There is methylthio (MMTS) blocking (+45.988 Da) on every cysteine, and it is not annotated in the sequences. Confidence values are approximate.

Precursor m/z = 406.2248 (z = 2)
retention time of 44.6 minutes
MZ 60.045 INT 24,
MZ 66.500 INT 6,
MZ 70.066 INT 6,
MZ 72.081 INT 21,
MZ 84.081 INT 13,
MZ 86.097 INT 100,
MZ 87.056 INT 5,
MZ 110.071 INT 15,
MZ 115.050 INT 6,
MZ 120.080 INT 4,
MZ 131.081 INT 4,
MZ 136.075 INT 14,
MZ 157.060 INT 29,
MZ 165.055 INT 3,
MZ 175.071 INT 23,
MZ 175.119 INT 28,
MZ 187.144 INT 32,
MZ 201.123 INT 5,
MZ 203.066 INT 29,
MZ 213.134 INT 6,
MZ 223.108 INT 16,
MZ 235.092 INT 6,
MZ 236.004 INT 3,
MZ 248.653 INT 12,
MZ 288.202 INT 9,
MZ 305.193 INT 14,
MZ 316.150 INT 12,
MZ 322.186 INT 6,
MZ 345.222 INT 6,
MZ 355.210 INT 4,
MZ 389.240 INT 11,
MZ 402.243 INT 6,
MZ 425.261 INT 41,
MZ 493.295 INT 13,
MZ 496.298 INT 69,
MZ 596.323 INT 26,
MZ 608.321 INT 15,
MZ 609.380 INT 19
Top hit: SDLAHLR
Chance of being right: 99%
Lower-ranked matches: none found
Modified residues: none
Chemical formula: C34H58N12O11
Precursor error: +0.3 ppm
Bond coverage: 5 of 6
Observed mass: 810.435 Da
Residues the ladder does not order: S1-D2
Annotated peaks: 60.045 -> a1 | 86.097 -> imm L/I | 110.071 -> imm H | 175.071 -> a2 | 175.119 -> y1 | 203.066 -> b2 | 248.653 -> y4 2+ | 288.202 -> y2 | 305.193 -> y5 2+ | 316.150 -> b3 | 322.186 -> int LAH | 425.261 -> y3 | 496.298 -> y4 | 609.380 -> y5

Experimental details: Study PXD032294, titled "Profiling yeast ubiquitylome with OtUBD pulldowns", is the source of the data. Taxonomy: Saccharomyces cerevisiae. The sample: material: whole cell lysate, affinity pulldown eluate; medium: YPD; time: mid-exponential phase. Enzyme: trypsin. The instrument in this experiment was Q Exactive.